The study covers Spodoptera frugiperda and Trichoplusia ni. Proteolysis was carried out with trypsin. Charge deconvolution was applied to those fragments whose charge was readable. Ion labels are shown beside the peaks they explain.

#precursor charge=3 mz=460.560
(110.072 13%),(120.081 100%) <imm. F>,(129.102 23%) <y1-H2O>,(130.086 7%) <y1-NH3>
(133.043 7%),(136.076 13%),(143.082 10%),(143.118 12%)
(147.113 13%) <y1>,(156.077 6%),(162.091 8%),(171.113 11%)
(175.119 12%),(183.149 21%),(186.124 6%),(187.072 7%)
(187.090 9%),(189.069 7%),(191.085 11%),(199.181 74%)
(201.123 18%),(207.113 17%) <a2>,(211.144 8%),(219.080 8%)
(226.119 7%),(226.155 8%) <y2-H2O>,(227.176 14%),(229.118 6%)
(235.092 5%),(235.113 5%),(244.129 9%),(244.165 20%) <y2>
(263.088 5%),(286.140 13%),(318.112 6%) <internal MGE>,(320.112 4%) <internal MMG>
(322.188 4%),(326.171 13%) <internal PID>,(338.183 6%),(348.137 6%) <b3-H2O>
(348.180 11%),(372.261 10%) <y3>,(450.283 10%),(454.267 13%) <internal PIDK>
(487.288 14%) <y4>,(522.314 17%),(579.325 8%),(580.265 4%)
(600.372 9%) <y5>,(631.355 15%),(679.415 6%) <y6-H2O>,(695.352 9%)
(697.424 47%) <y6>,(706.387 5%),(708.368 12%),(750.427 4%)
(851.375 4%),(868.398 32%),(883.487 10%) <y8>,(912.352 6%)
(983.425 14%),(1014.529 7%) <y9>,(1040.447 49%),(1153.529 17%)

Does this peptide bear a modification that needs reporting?
The answer is no.

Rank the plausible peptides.
FSMMGEPIDKPK
Assignment confidence: firm

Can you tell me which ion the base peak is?
That peak, m/z 120.081, is imm. F: the immonium ion of phenylalanine.

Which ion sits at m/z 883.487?
The ion y8 gives the peak at m/z 883.487; it corresponds to the last 8 residues (GEPIDKPK), charge 1+.